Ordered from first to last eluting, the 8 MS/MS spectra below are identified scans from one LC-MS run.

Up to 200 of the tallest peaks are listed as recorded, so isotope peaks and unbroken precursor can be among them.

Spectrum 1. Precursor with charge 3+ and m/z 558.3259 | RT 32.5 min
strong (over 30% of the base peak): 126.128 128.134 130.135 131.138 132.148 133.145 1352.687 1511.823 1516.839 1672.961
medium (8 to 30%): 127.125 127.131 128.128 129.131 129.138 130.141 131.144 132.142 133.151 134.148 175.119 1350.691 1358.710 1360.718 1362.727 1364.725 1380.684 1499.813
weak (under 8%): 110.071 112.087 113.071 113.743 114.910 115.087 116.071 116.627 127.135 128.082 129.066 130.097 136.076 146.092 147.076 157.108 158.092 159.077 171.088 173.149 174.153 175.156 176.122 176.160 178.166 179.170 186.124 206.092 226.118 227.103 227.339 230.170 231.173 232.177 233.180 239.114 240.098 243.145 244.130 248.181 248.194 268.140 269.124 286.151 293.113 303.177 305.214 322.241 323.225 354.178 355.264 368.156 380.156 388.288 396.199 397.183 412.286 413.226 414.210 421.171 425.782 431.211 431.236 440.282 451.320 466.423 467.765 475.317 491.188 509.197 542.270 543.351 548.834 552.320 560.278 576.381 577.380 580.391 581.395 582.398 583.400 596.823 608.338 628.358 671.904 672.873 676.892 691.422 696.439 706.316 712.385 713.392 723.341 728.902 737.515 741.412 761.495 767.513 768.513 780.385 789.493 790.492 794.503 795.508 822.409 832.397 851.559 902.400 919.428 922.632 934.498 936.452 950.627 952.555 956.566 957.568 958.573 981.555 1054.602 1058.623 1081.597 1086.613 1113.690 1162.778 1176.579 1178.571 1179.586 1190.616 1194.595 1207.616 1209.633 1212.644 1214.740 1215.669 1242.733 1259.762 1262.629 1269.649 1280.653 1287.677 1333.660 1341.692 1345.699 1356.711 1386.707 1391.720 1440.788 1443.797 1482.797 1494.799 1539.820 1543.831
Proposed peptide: [TMTpro]-K[TMTpro]NVYEQQR
Chance of being right: 90%
Matched intensity: 58%
Bonds covered: 7 of 7
What each peak is: 112.087 imm. R-NH3, 126.128 reporter ion, 127.125 reporter ion, 127.131 reporter ion, 127.135 reporter ion, 128.128 reporter ion, 128.134 reporter ion, 129.131 reporter ion, 129.138 reporter ion, 130.135 reporter ion, 130.141 reporter ion, 131.138 reporter ion, 131.144 reporter ion, 132.142 reporter ion, 132.148 reporter ion, 133.145 reporter ion, 133.151 reporter ion, 134.148 reporter ion, 136.076 imm. Y, 157.108 y1-H2O, 158.092 y1-NH3, 175.119 y1, 176.122 y1 isotope, 286.151 y2-NH3, 303.177 y2, 305.214 cleaved tag, 413.226 y3-H2O, 414.210 y3-NH3, 431.236 y3, 542.270 y4-H2O, 548.834 b4-NH3²⁺, 552.320 precursor-H2O³⁺, 560.278 y4, 676.892 b6-H2O²⁺, 706.316 y5-NH3, 723.341 y5, 737.515 b1, 741.412 b7-NH3²⁺, 822.409 y6, 851.559 b2, 919.428 y7-NH3, 922.632 a3, 936.452 y7, 950.627 b3, 1113.690 b4, 1214.740 a5, 1242.733 b5, 1672.961 precursor

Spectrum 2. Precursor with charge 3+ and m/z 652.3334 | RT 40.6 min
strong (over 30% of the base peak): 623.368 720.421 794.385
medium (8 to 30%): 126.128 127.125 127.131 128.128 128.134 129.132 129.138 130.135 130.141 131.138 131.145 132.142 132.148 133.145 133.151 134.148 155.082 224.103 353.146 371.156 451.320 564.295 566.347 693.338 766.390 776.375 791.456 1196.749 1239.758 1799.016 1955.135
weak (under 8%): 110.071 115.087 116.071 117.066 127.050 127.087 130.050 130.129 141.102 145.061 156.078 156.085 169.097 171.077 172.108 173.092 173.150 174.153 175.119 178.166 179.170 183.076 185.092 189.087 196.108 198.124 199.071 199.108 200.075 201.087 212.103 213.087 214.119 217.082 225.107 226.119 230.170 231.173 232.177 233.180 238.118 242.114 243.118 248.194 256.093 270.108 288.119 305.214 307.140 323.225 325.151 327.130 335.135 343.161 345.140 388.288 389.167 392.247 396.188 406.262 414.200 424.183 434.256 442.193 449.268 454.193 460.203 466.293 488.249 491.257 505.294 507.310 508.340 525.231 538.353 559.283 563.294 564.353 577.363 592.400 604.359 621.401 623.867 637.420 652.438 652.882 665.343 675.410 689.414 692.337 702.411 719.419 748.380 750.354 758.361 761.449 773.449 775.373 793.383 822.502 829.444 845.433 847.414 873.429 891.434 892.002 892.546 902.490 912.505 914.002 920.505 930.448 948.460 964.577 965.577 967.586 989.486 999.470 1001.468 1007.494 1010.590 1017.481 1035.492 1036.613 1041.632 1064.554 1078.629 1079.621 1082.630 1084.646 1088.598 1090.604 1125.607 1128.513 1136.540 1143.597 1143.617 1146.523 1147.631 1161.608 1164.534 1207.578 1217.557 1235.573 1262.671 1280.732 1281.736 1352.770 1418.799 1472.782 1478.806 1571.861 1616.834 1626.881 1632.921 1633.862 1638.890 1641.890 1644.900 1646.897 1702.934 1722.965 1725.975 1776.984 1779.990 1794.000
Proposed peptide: [TMTpro]-SGDETPGSEAPGDK[TMTpro]
Chance of being right: 99%
Matched intensity: 77%
Bonds covered: 13 of 13
What each peak is: 117.066 int(GS-CO), 126.128 reporter ion, 127.050 int(GS-H2O), 127.087 int(PG-CO), 127.125 reporter ion, 127.131 reporter ion, 128.128 reporter ion, 128.134 reporter ion, 129.132 reporter ion, 129.138 reporter ion, 130.129 reporter ion, 130.135 reporter ion, 130.141 reporter ion, 131.138 reporter ion, 131.145 reporter ion, 132.142 reporter ion, 132.148 reporter ion, 133.145 reporter ion, 133.151 reporter ion, 134.148 reporter ion, 141.102 int(AP-CO), 145.061 int(GS), 155.082 int(PG), 156.085 int(PG) isotope, 169.097 int(AP), 173.092 int(EA-CO), 183.076 int(EA-H2O), 189.087 int(SE-CO), 199.071 int(SE-H2O), 199.108 int(TP), 200.075 int(SE-H2O) isotope, 201.087 int(EA), 217.082 int(SE), 224.103 int(PGS-H2O), 225.107 int(PGS-H2O) isotope, 226.119 int(APG), 242.114 int(PGS), 243.118 int(PGS) isotope, 270.108 int(PGD), 288.119 int(SEA), 305.214 cleaved tag, 343.161 int(TPGS), 345.140 int(GSEA), 371.156 int(PGSE), 392.247 b1, 442.193 int(PGSEA), 449.268 b2, 451.320 y1, 564.295 b3, 566.347 y2, 623.368 y3, 665.343 a4, 693.338 b4, 702.411 y4-H2O, 720.421 y4, 766.390 a5, 773.449 y5-H2O, 776.375 b5-H2O, 791.456 y5, 794.385 b5, 873.429 b6-H2O, 891.434 b6, 902.490 y6-H2O, 920.505 y6, 930.448 b7-H2O, 948.460 b7, 1007.494 a8, 1017.481 b8-H2O, 1035.492 b8, 1064.554 y8, 1136.540 a9, 1143.597 y9-H2O, 1146.523 b9-H2O, 1161.608 y9, 1164.534 b9, 1207.578 a10, 1217.557 b10-H2O, 1235.573 b10

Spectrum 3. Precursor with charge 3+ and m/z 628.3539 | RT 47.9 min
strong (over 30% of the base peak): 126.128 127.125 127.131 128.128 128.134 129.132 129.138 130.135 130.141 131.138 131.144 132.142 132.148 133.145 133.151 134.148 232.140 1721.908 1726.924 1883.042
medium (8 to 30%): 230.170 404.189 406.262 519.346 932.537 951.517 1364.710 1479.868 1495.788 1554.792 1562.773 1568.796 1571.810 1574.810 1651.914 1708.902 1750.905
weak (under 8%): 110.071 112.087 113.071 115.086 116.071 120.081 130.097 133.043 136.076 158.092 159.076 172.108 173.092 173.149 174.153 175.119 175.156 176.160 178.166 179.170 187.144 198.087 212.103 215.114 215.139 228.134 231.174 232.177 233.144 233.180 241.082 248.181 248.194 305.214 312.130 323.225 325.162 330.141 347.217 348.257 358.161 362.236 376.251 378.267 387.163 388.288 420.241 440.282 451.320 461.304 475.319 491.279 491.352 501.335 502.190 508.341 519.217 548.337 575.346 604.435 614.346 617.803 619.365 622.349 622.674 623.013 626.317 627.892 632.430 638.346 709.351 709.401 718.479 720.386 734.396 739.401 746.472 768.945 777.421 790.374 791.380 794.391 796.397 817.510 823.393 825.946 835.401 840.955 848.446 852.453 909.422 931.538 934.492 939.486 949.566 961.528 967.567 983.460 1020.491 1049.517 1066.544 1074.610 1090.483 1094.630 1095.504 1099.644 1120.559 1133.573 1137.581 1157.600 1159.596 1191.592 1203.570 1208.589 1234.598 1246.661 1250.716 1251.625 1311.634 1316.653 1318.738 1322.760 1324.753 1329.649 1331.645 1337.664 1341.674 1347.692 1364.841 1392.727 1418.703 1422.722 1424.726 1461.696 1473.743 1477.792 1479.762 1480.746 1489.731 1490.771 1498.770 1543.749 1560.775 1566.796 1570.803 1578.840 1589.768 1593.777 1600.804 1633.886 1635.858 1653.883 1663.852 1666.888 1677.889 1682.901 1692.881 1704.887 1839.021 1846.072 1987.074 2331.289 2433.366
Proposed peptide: [TMTpro]-TIINADK[TMTpro]DGDGR
Chance of being right: 99%
Matched intensity: 69%
Bonds covered: 11 of 11
What each peak is: 112.087 imm. R-NH3, 126.128 reporter ion, 127.125 reporter ion, 127.131 reporter ion, 128.128 reporter ion, 128.134 reporter ion, 129.132 reporter ion, 129.138 reporter ion, 130.135 reporter ion, 130.141 reporter ion, 131.138 reporter ion, 131.144 reporter ion, 132.142 reporter ion, 132.148 reporter ion, 133.145 reporter ion, 133.151 reporter ion, 134.148 reporter ion, 158.092 y1-NH3, 175.119 y1, 215.114 y2-NH3, 232.140 y2, 233.144 y2 isotope, 305.214 cleaved tag, 330.141 y3-NH3, 378.267 a1, 387.163 y4-NH3, 404.189 y4, 406.262 b1, 491.352 a2, 501.335 b2-H2O, 502.190 y5-NH3, 519.217 y5, 519.346 b2, 604.435 a3, 617.803 y9-NH3²⁺, 622.349 precursor-H2O³⁺, 622.674 precursor-NH3³⁺, 623.013 precursor-NH3³⁺ isotope, 626.317 y9²⁺, 632.430 b3, 718.479 a4, 720.386 int(DK[TMTpro]DG), 734.396 int(ADK[TMTpro]D), 739.401 y11²⁺, 746.472 b4, 768.945 b9²⁺, 817.510 b5, 932.537 b6, 934.492 y6-NH3, 951.517 y6, 1049.517 y7-NH3, 1066.544 y7, 1120.559 y8-NH3, 1137.581 y8, 1234.598 y9-NH3, 1251.625 y9, 1347.692 y10-NH3, 1364.710 y10, 1364.841 b7, 1477.792 y11, 1479.868 b8, 1651.914 b10, 1883.042 precursor

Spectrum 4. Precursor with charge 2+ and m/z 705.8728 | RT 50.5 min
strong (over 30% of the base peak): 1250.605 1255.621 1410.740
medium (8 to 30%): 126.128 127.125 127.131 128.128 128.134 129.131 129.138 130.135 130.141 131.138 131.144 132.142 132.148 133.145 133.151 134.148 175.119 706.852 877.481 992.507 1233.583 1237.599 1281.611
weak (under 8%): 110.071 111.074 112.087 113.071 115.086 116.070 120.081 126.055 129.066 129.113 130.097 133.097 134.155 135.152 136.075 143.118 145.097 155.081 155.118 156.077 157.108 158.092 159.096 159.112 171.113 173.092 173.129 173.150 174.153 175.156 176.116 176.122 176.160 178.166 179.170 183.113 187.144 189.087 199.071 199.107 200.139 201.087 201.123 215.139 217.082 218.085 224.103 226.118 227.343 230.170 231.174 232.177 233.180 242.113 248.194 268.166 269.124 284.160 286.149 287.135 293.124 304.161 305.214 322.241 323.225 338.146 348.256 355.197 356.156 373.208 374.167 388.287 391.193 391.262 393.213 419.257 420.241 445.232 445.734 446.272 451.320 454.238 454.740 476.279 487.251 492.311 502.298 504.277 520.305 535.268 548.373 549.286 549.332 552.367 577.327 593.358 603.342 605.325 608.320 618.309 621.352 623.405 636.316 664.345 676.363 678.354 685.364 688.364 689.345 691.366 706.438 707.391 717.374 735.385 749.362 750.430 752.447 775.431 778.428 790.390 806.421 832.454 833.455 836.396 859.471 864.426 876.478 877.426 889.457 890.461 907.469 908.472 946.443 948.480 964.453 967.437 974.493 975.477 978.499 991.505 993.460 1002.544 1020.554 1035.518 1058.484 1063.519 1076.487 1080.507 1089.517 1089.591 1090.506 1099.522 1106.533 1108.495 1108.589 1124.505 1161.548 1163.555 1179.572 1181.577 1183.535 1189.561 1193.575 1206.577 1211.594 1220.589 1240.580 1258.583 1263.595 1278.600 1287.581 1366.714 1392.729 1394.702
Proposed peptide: [TMTpro]-DDTVATLSER
Chance of being right: 99%
Matched intensity: 60%
Bonds covered: 9 of 9
What each peak is: 112.087 imm. R-NH3, 126.128 reporter ion, 127.125 reporter ion, 127.131 reporter ion, 128.128 reporter ion, 128.134 reporter ion, 129.113 imm. R, 129.131 reporter ion, 129.138 reporter ion, 130.135 reporter ion, 130.141 reporter ion, 131.138 reporter ion, 131.144 reporter ion, 132.142 reporter ion, 132.148 reporter ion, 133.145 reporter ion, 133.151 reporter ion, 134.148 reporter ion, 134.155 reporter ion, 135.152 reporter ion, 157.108 y1-H2O, 158.092 y1-NH3, 159.096 y1-NH3 isotope, 175.119 y1, 176.122 y1 isotope, 286.149 y2-H2O, 287.135 y2-NH3, 304.161 y2, 305.214 cleaved tag, 374.167 y3-NH3, 391.193 y3, 420.241 b1, 487.251 y4-NH3, 504.277 y4, 535.268 b2, 605.325 y5, 608.320 a3, 618.309 b3-H2O, 636.316 b3, 676.363 y6, 707.391 a4, 717.374 b4-H2O, 735.385 b4, 775.431 y7, 778.428 a5, 806.421 b5, 876.478 y8, 889.457 b6-H2O, 907.469 b6, 991.505 y9, 1002.544 b7-H2O, 1020.554 b7, 1410.740 precursor

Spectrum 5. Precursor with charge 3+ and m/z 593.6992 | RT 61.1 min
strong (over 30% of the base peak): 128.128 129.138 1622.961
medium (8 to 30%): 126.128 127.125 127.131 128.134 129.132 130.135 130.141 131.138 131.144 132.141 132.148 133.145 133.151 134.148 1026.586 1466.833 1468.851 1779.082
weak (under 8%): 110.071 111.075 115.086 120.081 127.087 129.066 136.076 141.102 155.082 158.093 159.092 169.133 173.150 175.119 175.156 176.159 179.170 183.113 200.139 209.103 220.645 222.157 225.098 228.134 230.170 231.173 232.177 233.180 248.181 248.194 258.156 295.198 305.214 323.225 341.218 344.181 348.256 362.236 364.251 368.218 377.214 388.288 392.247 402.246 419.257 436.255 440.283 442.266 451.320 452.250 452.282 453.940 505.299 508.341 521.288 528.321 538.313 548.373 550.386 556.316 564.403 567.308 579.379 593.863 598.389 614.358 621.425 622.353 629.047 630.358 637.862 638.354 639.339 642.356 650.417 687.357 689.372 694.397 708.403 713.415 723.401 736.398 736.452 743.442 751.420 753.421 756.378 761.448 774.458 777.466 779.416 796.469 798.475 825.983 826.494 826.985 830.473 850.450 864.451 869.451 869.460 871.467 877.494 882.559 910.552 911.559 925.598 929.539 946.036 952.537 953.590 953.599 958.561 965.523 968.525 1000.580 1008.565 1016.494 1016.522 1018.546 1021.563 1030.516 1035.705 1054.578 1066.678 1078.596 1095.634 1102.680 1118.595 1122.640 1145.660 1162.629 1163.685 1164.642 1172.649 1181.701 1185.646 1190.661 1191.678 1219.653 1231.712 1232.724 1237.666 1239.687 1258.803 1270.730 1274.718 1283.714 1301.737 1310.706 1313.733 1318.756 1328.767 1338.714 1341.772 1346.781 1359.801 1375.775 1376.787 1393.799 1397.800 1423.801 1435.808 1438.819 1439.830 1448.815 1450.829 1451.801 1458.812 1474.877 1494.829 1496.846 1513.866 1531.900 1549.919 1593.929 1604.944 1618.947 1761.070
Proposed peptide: [TMTpro]-SEK[TMTpro]LDFK[TMTpro]
Chance of being right: 90%
Matched intensity: 62%
Bonds covered: 6 of 6
What each peak is: 120.081 imm. F, 126.128 reporter ion, 127.125 reporter ion, 127.131 reporter ion, 128.128 reporter ion, 128.134 reporter ion, 129.132 reporter ion, 129.138 reporter ion, 130.135 reporter ion, 130.141 reporter ion, 131.138 reporter ion, 131.144 reporter ion, 132.141 reporter ion, 132.148 reporter ion, 133.145 reporter ion, 133.151 reporter ion, 134.148 reporter ion, 305.214 cleaved tag, 364.251 a1, 392.247 b1, 451.320 y1, 521.288 b2, 598.389 y2, 713.415 y3, 826.494 y4, 925.598 a3, 953.590 b3, 1066.678 b4, 1163.685 b5-H2O, 1181.701 b5, 1258.803 y5, 1328.767 b6, 1779.082 precursor

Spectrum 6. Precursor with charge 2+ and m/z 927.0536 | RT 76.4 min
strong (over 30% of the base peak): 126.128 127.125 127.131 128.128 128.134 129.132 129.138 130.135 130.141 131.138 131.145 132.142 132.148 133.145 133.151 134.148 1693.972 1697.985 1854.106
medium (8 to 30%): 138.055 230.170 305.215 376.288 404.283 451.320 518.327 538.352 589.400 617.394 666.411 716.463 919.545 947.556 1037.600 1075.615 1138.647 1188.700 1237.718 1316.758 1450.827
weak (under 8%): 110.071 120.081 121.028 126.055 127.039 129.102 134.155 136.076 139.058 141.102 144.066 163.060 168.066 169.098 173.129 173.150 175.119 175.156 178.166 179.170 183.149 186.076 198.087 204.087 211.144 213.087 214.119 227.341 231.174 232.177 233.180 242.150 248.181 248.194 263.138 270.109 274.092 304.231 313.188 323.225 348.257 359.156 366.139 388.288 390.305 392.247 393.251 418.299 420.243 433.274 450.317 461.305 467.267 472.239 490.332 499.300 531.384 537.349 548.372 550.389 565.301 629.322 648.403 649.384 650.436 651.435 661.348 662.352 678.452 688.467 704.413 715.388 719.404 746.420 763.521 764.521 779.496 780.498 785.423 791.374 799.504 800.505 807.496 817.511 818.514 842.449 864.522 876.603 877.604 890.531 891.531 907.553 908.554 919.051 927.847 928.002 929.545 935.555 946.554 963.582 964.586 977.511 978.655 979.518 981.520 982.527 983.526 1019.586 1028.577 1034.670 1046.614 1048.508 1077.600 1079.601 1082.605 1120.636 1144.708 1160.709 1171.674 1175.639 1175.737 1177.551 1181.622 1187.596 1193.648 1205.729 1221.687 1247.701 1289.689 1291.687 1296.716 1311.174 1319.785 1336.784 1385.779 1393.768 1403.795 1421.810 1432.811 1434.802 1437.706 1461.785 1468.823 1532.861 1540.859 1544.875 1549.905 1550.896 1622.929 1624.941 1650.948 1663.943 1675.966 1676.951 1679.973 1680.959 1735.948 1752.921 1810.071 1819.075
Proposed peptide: [TMTpro]-VNVVTEQLQSK[TMTpro]
Chance of being right: 99%
Matched intensity: 60%
Bonds covered: 10 of 10
What each peak is: 126.128 reporter ion, 127.125 reporter ion, 127.131 reporter ion, 128.128 reporter ion, 128.134 reporter ion, 129.132 reporter ion, 129.138 reporter ion, 130.135 reporter ion, 130.141 reporter ion, 131.138 reporter ion, 131.145 reporter ion, 132.142 reporter ion, 132.148 reporter ion, 133.145 reporter ion, 133.151 reporter ion, 134.148 reporter ion, 134.155 reporter ion, 305.215 cleaved tag, 313.188 int(NVV), 359.156 int(TEQ), 376.288 a1, 404.283 b1, 451.320 y1, 472.239 int(TEQL), 490.332 a2, 518.327 b2, 538.352 y2, 589.400 a3, 617.394 b3, 648.403 y3-H2O, 649.384 y3-NH3, 666.411 y3, 688.467 a4, 716.463 b4, 779.496 y4, 799.504 b5-H2O, 817.511 b5, 890.531 y5-NH3, 907.553 y5, 946.554 b6

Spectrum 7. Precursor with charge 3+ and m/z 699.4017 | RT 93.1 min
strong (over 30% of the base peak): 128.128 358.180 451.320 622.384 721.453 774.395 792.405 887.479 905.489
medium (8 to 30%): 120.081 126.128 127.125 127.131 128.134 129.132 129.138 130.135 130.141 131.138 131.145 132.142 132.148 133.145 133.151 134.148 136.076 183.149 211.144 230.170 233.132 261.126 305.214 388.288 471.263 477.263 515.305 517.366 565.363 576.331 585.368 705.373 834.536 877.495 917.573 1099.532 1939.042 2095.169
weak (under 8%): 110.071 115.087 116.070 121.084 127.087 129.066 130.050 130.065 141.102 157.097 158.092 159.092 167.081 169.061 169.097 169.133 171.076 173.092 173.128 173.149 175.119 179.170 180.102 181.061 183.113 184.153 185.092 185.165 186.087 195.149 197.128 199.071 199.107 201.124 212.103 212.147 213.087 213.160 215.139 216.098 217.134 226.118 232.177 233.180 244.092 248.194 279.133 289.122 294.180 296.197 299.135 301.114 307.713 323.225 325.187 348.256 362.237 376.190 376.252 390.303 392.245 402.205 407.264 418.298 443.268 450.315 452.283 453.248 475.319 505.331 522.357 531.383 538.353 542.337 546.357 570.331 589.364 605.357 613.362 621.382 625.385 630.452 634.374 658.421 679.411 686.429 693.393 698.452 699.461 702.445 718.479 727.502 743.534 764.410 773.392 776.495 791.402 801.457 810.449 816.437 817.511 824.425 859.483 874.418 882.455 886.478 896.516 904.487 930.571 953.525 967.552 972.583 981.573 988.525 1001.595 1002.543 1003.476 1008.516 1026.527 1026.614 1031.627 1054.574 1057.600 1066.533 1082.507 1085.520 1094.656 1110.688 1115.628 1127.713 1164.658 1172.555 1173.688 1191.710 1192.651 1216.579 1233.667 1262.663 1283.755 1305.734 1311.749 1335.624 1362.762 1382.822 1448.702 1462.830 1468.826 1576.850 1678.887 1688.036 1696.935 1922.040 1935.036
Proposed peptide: [TMTpro]-GDVESIPIM[Oxidation]LVGNK[TMTpro]
Chance of being right: 99%
Matched intensity: 73%
Bonds covered: 13 of 13
What each peak is: 126.128 reporter ion, 127.125 reporter ion, 127.131 reporter ion, 128.128 reporter ion, 128.134 reporter ion, 129.132 reporter ion, 129.138 reporter ion, 130.135 reporter ion, 130.141 reporter ion, 131.138 reporter ion, 131.145 reporter ion, 132.142 reporter ion, 132.148 reporter ion, 133.145 reporter ion, 133.151 reporter ion, 134.148 reporter ion, 157.097 int(VG), 173.128 int(SI-CO), 183.113 int(SI-H2O), 183.149 int(IP-CO), 184.153 int(IP-CO) isotope, 185.165 int(LV-CO), 201.124 int(SI), 211.144 int(IP), 212.147 int(IP) isotope, 213.160 int(LV), 233.132 int(IM[Oxidation]-CO), 261.126 int(IM[Oxidation]), 305.214 cleaved tag, 358.180 int(PIM[Oxidation]), 362.237 b1, 451.320 y1, 471.263 int(IPIM[Oxidation]), 477.263 b2, 565.363 y2, 570.331 int(PIM[Oxidation]LV), 576.331 b3, 605.357 y3-NH3, 622.384 y3, 693.393 precursor-H2O³⁺, 705.373 b4, 721.453 y4, 764.410 a5, 774.395 b5-H2O, 792.405 b5, 817.511 y5-NH3, 834.536 y5, 877.495 a6, 887.479 b6-H2O, 905.489 b6, 917.573 y6-CH4SO, 981.573 y6, 1002.543 b7, 1094.656 y7, 1115.628 b8, 1127.713 y8-CH4SO, 1191.710 y8, 1262.663 b9, 1311.749 b10-CH4SO

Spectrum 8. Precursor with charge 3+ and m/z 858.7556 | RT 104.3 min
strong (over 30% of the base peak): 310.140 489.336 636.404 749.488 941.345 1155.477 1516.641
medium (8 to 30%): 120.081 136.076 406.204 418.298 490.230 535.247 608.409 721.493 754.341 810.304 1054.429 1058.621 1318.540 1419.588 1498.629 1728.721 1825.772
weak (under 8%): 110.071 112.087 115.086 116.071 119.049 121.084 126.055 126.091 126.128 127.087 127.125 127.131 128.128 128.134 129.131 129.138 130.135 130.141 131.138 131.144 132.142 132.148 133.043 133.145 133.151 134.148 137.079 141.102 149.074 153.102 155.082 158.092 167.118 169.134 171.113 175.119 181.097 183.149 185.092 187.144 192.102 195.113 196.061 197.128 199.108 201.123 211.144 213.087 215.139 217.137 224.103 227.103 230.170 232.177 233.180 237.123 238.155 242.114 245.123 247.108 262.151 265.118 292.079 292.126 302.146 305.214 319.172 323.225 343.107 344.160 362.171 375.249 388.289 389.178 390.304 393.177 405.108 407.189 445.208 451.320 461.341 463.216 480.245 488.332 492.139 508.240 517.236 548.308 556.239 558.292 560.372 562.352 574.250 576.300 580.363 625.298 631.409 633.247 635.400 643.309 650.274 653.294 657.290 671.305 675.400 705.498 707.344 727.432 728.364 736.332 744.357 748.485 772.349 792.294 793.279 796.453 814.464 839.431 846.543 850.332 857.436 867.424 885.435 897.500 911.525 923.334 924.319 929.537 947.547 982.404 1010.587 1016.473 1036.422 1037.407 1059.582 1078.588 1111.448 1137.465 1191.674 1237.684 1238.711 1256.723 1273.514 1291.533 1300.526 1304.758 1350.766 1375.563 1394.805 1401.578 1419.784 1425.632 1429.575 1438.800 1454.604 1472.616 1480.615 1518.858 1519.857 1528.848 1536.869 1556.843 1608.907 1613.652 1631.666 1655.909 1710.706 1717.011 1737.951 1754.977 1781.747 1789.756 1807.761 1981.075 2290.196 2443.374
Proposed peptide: [TMTpro]-LAFLPPDPTYTLMC[Carbamidomethyl]DESGSR
Chance of being right: 99%
Matched intensity: 85%
Bonds covered: 19 of 19
What each peak is: 112.087 imm. R-NH3, 120.081 imm. F, 121.084 imm. F isotope, 126.128 reporter ion, 127.125 reporter ion, 127.131 reporter ion, 128.128 reporter ion, 128.134 reporter ion, 129.131 reporter ion, 129.138 reporter ion, 130.135 reporter ion, 130.141 reporter ion, 131.138 reporter ion, 131.144 reporter ion, 132.142 reporter ion, 132.148 reporter ion, 133.043 imm. C(cam), 133.145 reporter ion, 133.151 reporter ion, 134.148 reporter ion, 136.076 imm. Y, 137.079 imm. Y isotope, 158.092 y1-NH3, 167.118 int(PP-CO), 171.113 int(PT-CO), 175.119 y1, 181.097 int(PT-H2O), 183.149 int(LP-CO), 185.092 int(PD-CO), 187.144 int(TL-CO), 195.113 int(PP), 197.128 int(TL-H2O), 199.108 int(PT), 211.144 int(LP), 213.087 int(PD), 215.139 int(TL), 237.123 int(TY-CO), 245.123 y2-NH3, 247.108 int(TY-H2O), 262.151 y2, 265.118 int(TY), 292.079 int(MC[Carbamidomethyl]), 302.146 y3-NH3, 305.214 cleaved tag, 310.140 int(PPD), 319.172 y3, 344.160 int(PTY-H2O), 362.171 int(PTY), 389.178 y4-NH3, 390.304 a1, 405.108 int(C[Carbamidomethyl]DE), 406.204 y4, 407.189 int(PPDP), 418.298 b1, 461.341 a2, 463.216 int(PTYT), 489.336 b2, 492.139 int(C[Carbamidomethyl]DES), 508.240 int(PPDPT), 517.236 y5-H2O, 535.247 y5, 574.250 int(PDPTY), 576.300 int(PTYTL), 608.409 a3, 633.247 y6-NH3, 636.404 b3, 650.274 y6, 671.305 int(PPDPTY), 707.344 int(PTYTLM), 721.493 a4, 749.488 b4, 792.294 y7-H2O, 793.279 y7-NH3, 810.304 y7, 846.543 b5, 923.334 y8-H2O, 924.319 y8-NH3, 941.345 y8, 1036.422 y9-H2O, 1037.407 y9-NH3, 1054.429 y9, 1058.621 b7, 1137.465 y10-H2O, 1155.477 y10, 1238.711 b9-H2O, 1256.723 b9, 1300.526 y11-H2O, 1318.540 y11, 1401.578 y12-H2O, 1419.588 y12, 1419.784 b10, 1498.629 y13-H2O, 1516.641 y13, 1613.652 y14-H2O, 1631.666 y14, 1710.706 y15-H2O, 1728.721 y15, 1807.761 y16-H2O, 1825.772 y16

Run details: The sample under study is from Rattus norvegicus. Protein digestion was performed with trypsin. Instrument for these spectra: Q Exactive HF.